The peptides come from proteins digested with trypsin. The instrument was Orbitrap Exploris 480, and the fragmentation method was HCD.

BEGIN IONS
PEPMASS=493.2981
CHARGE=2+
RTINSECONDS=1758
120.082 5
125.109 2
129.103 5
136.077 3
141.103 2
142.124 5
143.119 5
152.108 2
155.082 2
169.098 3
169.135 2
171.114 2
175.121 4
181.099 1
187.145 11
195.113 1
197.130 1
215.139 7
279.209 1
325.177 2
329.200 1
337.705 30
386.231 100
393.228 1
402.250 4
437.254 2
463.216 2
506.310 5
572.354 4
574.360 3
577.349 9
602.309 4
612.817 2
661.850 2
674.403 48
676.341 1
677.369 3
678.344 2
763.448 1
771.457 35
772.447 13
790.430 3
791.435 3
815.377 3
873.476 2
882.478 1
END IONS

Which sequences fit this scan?
  LTPPALAFR | secure, 99%

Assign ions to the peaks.
y1 at 175.121 | y3 at 393.228 | y4 at 506.310 | y5 at 577.349 | y6 at 674.403 | y6^2 at 337.705 | y7 at 771.457 | y7^2 at 386.231 | b2 at 215.139 | b2-H2O at 197.130 | a2 at 187.145 | internal-PA-CO at 141.103 | internal-PA at 169.098 | internal-PP at 195.113 | F immonium at 120.082

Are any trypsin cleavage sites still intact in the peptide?
There are none.